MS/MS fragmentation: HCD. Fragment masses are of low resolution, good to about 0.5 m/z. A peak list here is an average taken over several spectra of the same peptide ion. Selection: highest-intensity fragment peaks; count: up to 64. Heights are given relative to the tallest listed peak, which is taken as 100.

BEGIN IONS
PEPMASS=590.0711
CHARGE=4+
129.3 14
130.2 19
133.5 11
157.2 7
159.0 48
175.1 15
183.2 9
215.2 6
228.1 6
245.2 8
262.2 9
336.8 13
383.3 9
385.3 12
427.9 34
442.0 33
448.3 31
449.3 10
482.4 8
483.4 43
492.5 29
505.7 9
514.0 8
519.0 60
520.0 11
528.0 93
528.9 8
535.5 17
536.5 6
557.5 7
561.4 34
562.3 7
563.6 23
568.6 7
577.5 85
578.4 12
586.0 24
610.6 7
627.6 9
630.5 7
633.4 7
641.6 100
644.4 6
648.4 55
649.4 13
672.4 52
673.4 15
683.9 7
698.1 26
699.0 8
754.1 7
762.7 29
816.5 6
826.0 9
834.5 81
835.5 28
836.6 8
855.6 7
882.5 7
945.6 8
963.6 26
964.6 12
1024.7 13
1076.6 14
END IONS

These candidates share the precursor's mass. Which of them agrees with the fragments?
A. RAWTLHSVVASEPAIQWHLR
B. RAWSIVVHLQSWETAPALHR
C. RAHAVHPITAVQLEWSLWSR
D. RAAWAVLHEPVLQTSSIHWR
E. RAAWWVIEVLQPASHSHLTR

Option C.

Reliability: 99%
Assignments:
mz,ion
129.3,a1
157.2,y1-H2O
159.0,immonium W
175.1,y1
183.2,b3²⁺
228.1,b2
245.2,y2-NH3
262.2,y2
336.8,b6²⁺
385.3,b7²⁺ or b11³⁺
427.9,b12³⁺
442.0,b8²⁺
448.3,y3
449.3,y3+i
482.4,y7²⁺
492.5,b9²⁺
519.0,b10-H2O²⁺
528.0,b10²⁺
535.5,b5
536.5,b5+i
561.4,y4
562.3,y4+i
577.5,b11²⁺
630.5,y5-H2O
641.6,b12²⁺
648.4,y5
649.4,y5+i
672.4,b6
673.4,b6+i
698.1,b13²⁺
762.7,b14²⁺
816.5,y6-H2O
834.5,y6
835.5,y6+i
855.6,b15²⁺
882.5,b8
945.6,y7-H2O
963.6,y7
964.6,y7+i
1076.6,y8